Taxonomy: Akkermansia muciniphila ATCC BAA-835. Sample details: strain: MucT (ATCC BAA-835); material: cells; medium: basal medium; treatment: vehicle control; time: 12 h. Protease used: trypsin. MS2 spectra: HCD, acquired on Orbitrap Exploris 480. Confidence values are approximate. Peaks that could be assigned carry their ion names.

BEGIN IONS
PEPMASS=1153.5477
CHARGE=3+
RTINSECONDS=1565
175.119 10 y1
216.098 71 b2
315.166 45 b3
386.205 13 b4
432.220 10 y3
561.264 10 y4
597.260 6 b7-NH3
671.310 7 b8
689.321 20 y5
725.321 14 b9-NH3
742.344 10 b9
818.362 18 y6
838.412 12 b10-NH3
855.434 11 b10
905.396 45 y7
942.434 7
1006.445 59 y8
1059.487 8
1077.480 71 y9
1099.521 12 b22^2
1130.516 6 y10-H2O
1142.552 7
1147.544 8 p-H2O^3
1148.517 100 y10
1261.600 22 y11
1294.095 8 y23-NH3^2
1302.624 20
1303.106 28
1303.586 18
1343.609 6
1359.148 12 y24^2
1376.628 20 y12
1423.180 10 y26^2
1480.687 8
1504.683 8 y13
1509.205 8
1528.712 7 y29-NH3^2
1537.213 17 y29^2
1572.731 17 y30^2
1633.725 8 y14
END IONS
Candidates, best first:
- TNVAGGNGAIGNLNKSDLEEQDIAATSEQEQER	near certain, 99%
Modified residues: none | Molecular formula: C139H228N44O59 | Precursor error: +0.6 ppm | Explained intensity: 86% | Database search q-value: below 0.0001